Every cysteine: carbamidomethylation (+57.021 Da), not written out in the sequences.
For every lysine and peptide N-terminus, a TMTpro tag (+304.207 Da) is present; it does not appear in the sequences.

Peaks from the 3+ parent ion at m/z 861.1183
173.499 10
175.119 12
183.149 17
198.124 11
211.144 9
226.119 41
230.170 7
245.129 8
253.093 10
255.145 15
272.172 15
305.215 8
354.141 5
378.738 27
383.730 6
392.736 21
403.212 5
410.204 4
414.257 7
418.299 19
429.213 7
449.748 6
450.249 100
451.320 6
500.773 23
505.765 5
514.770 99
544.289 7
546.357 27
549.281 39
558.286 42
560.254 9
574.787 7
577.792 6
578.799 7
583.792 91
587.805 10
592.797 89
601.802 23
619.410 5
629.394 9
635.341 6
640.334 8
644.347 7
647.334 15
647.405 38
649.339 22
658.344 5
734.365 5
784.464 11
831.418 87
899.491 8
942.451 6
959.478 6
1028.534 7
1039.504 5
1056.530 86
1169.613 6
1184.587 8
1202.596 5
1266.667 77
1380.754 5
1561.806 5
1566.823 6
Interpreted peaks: 175.119 -> y1, 272.172 -> y2, 403.212 -> y3, 647.334 -> y5, 734.365 -> y6, 831.418 -> y7, 959.478 -> y8, 1056.530 -> y9, 1169.613 -> y10, 1266.667 -> y11, 418.299 -> b1, 546.357 -> b2, 647.405 -> b3, 784.464 -> b4, 392.736 -> b4++, 899.491 -> b5, 450.249 -> b5++, 1028.534 -> b6, 514.770 -> b6++, 558.286 -> b7++, 1202.596 -> b8, 601.802 -> b8++, 658.344 -> b9++, 255.145 -> y2-NH3, 942.451 -> y8-NH3, 1039.504 -> y9-NH3, 629.394 -> b3-H2O, 383.730 -> b4-H2O++, 505.765 -> b6-H2O++, 549.281 -> b7-H2O++, 1184.587 -> b8-H2O, 592.797 -> b8-H2O++, 649.339 -> b9-H2O++, 619.410 -> a3, 183.149 -> int(LP-CO), 198.124 -> int(PQ-CO), 211.144 -> int(LP), 226.119 -> int(PQ), 245.129 -> int(PF), 253.093 -> int(HD), 354.141 -> int(THD), 410.204 -> int(PQPS), 429.213 -> int(PSPF), 560.254 -> int(PSPFM), 305.215 -> tag ion
First choice: LQTHDESSLPLPQPSPFMPR (prob. 99%)
Chemical formula: C109[13C]7H182N28[15N]2O34S; Error: -0.0 ppm; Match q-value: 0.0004; Protein match: Regulating synaptic membrane exocytosis protein 1 (Rims1, Q9JIR4); Species: Rattus norvegicus

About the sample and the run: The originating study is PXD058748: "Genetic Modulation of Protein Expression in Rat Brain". The sample was sourced from Rattus norvegicus. Sample details: material: whole brain. The protein sample was treated with trypsin for digestion. Recorded with HCD fragmentation (instrument: Orbitrap Fusion).